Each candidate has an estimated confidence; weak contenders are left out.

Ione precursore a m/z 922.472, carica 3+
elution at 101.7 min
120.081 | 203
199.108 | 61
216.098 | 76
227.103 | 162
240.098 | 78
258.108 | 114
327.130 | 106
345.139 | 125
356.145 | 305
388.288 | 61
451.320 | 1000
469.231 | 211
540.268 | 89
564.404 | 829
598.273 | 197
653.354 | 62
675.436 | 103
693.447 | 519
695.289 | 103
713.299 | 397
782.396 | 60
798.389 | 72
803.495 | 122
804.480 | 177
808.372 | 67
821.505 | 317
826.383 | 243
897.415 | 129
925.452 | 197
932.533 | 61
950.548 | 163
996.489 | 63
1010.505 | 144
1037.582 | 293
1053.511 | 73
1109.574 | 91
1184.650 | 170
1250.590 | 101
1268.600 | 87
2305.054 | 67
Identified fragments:
| m/z | ion |
|---|---|
| 451.320 | y1 +K(tmtpro) |
| 564.404 | y2 +L |
| 693.447 | y3 +E |
| 821.505 | y4 +Q |
| 950.548 | y5 +E |
| 1037.582 | y6 +S |
| 1184.650 | y7 +F |
| 540.268 | b5 |
| 653.354 | b6 +L |
| 782.396 | b7 +E |
| 897.415 | b8 +D |
| 1010.505 | b9 +L |
| 1109.574 | b10 +V |
| 675.436 | y3-H2O |
| 803.495 | y4-H2O |
| 804.480 | y4-NH3 |
| 932.533 | y5-H2O |
| 199.108 | int. PE-CO |
| 216.098 | int. NT |
| 227.103 | int. PE |
| 240.098 | int. EQ-H2O |
| 258.108 | int. EQ |
| 327.130 | int. NTE-H2O |
| 345.139 | int. NTE |
| 356.145 | int. PEE |
| 469.231 | int. PEEL |
| 598.273 | int. PEELE |
| 713.299 | int. PEELED |
| 120.081 | immonium F |
Likeliest peptide: LAPEELEDLVQNTEFSEQELK(tmtpro) 0.99
Mods: a TMTpro tag on K21 | Share of listed intensity explained: 85% | Measured neutral mass: 2764.394 Da | Residues the ladder does not order: L1-E5, Q11-E14

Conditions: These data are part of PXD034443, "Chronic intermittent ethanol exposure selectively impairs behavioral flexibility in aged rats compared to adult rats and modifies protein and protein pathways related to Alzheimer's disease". In terms of species, the sample is from Rattus norvegicus. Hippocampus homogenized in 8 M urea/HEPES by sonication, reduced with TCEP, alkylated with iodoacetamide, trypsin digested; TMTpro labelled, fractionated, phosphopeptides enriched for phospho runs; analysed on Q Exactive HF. Sample details: material: hippocampus; time: young adult (8 weeks old at start); tmt mix: ethanol gavage and water gavage rats; fraction: 9. Digestion of the proteins employed trypsin. Instrument | Q Exactive HF.